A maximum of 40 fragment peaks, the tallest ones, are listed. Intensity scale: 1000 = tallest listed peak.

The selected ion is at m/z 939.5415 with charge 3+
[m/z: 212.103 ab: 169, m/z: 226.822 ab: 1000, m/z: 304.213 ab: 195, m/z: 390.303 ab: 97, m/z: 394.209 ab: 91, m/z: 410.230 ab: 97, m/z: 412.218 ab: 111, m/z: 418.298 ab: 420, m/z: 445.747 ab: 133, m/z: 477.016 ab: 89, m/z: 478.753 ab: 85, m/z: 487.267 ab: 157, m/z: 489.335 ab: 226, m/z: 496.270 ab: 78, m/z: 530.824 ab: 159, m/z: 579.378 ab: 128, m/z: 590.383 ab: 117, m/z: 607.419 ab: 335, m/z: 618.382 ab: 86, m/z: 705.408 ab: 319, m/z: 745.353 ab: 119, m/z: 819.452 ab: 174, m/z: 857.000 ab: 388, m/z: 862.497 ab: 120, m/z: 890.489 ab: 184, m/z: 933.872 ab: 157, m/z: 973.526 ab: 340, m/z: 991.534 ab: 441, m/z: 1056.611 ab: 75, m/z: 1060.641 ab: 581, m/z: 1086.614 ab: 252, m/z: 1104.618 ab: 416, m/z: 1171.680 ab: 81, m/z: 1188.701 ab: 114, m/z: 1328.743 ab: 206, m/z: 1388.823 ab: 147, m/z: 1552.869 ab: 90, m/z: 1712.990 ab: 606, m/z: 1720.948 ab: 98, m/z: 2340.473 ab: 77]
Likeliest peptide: (tmtpro)-IATDNATIPNLSLQPLGADK(tmtpro)R
Assignment confidence: 99%
Theoretical neutral mass: 2815.6053 Da
Share of listed intensity explained: 71%
Bonds covered: 12 of 20
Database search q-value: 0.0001
From protein: Cytochrome c domain-containing protein (Bd1159, Q6MNS8)
Residues: 226-246
Neutral mass: 2815.603 Da
Stretches of unproven order: P9-L11, S12-L13, P15-D19, K20-R21
Fragment assignments:
1712.990: y13
1060.641: y7
991.534: b7
418.298: b1
1104.618: b8
857.000: y13++
973.526: b7-H2O
607.419: y2
705.408: b4
1086.614: b8-H2O
489.335: b2
304.213: y2++
890.489: b6
819.452: b5
212.103: int PN
530.824: y7++
933.872: precursor-NH3+++
1388.823: y10
862.497: a6
590.383: b3
1188.701: y8
412.218: int PNLS
390.303: a1
1171.680: y8-NH3
1056.611: y17++

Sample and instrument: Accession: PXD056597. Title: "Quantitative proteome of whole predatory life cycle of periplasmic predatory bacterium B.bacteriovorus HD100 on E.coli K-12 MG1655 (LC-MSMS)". The sample analysed here came from Bdellovibrio bacteriovorus HD100. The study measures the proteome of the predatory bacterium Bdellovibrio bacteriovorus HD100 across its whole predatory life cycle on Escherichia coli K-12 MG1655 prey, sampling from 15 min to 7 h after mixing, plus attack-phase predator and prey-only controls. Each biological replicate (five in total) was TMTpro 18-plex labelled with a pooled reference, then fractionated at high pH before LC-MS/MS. Experimental condition: strain: HD100 and K-12 MG1655; material: cell pellet; genotype: wild type; medium: Ca/HEPES buffer. Digestion of the proteins employed trypsin. Instrument of acquisition: Orbitrap Fusion Lumos.